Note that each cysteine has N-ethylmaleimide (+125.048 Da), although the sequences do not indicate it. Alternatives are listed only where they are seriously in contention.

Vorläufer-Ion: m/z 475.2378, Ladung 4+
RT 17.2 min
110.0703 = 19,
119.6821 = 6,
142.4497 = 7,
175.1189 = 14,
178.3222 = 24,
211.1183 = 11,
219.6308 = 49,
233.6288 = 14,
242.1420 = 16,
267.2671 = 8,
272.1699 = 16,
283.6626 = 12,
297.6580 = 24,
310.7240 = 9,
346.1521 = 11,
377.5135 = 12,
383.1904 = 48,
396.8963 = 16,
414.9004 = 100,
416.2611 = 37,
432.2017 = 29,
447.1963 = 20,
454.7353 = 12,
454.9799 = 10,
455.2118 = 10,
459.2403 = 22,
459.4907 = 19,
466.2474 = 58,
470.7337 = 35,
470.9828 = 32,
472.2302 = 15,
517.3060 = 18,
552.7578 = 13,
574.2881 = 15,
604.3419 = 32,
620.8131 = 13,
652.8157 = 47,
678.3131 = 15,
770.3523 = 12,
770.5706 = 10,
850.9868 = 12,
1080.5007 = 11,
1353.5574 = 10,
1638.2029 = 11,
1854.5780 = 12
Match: ARTHQSLTHDM(ox)STGLAR
Confidence in the match: near certain, 99%
Modifications: oxidation on M11; Formula: C76H128N28O27S; Calculated monoisotopic mass: 1896.9224 Da; Mass error: -0.2 ppm; Share of listed intensity explained: 54%; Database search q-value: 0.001; Precursor neutral mass: 1896.922 Da; Order not fixed by the main ion series: A1-H4, S6-L7, T8-D10, L15-A16
Ions assigned: 110.0703: immonium H; 175.1189: y1; 211.1183: b2-NH3; 233.6288: b4^2+; 297.6580: b5^2+; 383.1904: b10^3+; 416.2611: y4; 432.2017: b11^3+; 459.2403: precursor-CH4SO^4+; 459.4907: precursor-CH4SO^4+ iso1; 466.2474: b4; 470.7337: precursor-H2O^4+; 470.9828: precursor-NH3^4+; 517.3060: y5; 552.7578: y10^2+; 574.2881: b10^2+; 604.3419: y6; 620.8131: y12-CH4SO^2+; 652.8157: y12^2+; 770.3523: b14^2+

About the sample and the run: Species in the dataset: Yarrowia lipolytica and Rhodotorula toruloides. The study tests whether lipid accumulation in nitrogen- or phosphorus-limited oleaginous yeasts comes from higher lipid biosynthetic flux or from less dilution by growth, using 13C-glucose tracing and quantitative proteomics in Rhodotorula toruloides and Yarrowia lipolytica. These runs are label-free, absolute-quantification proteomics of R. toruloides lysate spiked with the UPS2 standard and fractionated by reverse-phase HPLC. Sample details: strain: IFO0880; material: cells; method: label-free data-dependent acquisition, Orbitrap Fusion Lumos. The digesting enzyme was trypsin. Fragmentation type: HCD.